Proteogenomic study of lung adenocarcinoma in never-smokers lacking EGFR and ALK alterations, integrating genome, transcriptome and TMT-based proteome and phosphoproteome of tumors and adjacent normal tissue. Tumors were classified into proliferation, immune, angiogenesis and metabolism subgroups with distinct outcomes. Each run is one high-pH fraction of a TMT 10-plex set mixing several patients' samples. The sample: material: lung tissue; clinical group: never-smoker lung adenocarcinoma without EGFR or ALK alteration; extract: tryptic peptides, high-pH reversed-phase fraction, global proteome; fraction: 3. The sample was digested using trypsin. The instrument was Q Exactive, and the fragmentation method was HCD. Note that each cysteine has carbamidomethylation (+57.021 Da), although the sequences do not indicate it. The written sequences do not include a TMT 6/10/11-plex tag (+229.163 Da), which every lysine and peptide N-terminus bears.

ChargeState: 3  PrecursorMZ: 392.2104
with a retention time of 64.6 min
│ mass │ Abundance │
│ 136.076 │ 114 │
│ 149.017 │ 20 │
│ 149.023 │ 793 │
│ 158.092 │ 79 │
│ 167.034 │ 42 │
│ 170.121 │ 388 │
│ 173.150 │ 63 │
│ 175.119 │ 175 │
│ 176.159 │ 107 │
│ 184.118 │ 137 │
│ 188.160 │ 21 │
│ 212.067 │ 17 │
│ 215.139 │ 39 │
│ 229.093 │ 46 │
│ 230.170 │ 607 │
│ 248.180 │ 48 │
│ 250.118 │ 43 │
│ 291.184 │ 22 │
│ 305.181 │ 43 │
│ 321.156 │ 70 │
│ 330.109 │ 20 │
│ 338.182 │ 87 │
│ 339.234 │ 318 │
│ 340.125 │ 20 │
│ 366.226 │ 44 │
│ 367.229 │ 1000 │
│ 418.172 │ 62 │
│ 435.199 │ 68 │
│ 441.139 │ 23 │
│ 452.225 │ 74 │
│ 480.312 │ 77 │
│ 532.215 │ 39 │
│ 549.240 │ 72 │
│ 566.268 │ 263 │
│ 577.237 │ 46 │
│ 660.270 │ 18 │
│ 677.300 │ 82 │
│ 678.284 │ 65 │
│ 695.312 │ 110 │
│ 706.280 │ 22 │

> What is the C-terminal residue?
R, arginine.

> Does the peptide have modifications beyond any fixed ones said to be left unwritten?
The answer is no.

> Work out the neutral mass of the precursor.
1173.609 Da, where the mass equals 3 times (m/z − 1.00728).

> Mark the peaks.
y1 = 175.12; y2 = 338.18; y3 = 452.23; y4 = 566.27; y5 = 695.31; b1 = 367.23; b1^2 = 184.12; b2 = 480.31; b3^2 = 305.18; y1-NH3 = 158.09; y2-NH3 = 321.16; y3-NH3 = 435.20; y4-NH3 = 549.24; y5-H2O = 677.30; y5-NH3 = 678.28; a1 = 339.23; int. NN = 229.09; imm(Y) = 136.08; intact tag = 230.17

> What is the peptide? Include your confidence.
HLENNYR [confident]

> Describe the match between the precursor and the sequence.
Taking 392.2104 as the calculated m/z, the error equals 0.0 ppm.

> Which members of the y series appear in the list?
y1, y2, y3, y4 and y5.